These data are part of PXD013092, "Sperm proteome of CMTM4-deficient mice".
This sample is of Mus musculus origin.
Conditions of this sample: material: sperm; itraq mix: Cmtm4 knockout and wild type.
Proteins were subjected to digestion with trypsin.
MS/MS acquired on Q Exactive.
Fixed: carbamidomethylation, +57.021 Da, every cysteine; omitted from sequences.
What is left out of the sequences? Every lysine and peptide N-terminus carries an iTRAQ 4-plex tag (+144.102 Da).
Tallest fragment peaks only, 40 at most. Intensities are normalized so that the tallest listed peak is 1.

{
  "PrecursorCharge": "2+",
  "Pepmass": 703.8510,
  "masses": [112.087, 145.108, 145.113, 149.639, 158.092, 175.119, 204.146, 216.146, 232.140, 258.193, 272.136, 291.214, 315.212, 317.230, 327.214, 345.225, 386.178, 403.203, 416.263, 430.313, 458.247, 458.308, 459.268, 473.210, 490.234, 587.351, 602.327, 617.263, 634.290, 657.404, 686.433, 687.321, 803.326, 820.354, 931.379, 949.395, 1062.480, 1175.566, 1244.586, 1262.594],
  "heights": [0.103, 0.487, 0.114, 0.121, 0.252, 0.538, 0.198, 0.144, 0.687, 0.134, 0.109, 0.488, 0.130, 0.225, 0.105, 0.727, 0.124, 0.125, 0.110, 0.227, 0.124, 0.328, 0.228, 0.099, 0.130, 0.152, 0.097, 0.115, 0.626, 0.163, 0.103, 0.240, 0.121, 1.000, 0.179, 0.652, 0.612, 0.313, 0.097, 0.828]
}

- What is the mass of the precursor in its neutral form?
  A neutral mass of 1405.687 Da follows from (m/z − 1.00728) × 2.

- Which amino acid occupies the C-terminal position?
  Residue: arginine (R).

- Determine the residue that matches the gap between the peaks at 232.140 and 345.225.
  Here the gap is 113.085, a match for leucine or isoleucine (L/I) with its residue mass of 113.084.

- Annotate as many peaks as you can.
  - 175.119: y1+ +R
- 403.203: y5+
- 490.234: y6+ +S
- 634.290: y8+ +GS
- 820.354: y10+ +GE
- 949.395: y11+ +E
- 1062.480: y12+ +L
- 232.140: b1+ +S
- 345.225: b2+ +L
- 458.308: b3+ +L
- 587.351: b4+ +E
- 1175.566: b12+
- 158.092: y1-NH3+
- 272.136: y3-NH3+
- 386.178: y5-NH3+
- 473.210: y6-NH3+
- 617.263: y8-NH3+
- 803.326: y10-NH3+
- 931.379: y11-H2O+
- 327.214: b2-H2O+
- 204.146: a1+
- 317.230: a2+
- 430.313: a3+
- 112.087: imm(R-NH3)
- 145.108: cleaved tag

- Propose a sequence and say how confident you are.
  SLLEGEGSSGGGGR
Reliability: 99%